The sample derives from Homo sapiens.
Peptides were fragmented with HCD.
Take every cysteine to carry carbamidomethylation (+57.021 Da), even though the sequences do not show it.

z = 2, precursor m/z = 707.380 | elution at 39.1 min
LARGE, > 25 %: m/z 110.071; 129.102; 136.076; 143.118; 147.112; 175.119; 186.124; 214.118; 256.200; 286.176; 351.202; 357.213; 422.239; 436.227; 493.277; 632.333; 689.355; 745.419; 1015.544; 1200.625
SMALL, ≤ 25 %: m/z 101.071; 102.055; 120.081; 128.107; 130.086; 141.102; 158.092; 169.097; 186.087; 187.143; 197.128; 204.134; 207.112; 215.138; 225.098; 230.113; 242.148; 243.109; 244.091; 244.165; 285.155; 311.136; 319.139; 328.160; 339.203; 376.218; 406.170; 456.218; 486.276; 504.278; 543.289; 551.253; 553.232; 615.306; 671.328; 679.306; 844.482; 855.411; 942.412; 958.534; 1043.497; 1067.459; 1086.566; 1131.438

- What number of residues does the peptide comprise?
  14 residues long.

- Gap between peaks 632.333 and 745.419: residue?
  A residue mass of 113.084, that of leucine or isoleucine (L/I), matches the observed gap of 113.086.

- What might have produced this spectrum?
  - NVNAGNVIQQSAAK: 0.99

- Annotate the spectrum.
  m/z 101.071: imm(Q)
m/z 129.102: y1-H2O
m/z 130.086: y1-NH3
m/z 147.112: y1
m/z 186.124: a2
m/z 214.118: b2
m/z 230.113: int. SAA
m/z 243.109: int. NAG
m/z 285.155: int. VNA
m/z 311.136: b3-NH3
m/z 328.160: b3
m/z 376.218: y4
m/z 456.218: b5
m/z 504.278: y5
m/z 553.232: b6-NH3
m/z 615.306: y6-NH3
m/z 632.333: y6
m/z 745.419: y7
m/z 844.482: y8
m/z 958.534: y9
m/z 1015.544: y10
m/z 1200.625: y12

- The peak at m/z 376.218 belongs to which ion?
  The identity of the m/z 376.218 peak is y4: the last 4 residues (SAAK), charge 1+.

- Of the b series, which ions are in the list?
  b2, b3 and b5.

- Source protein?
  Translation initiation factor IF-2, mitochondrial (MTIF2, P46199), residues 575 to 588.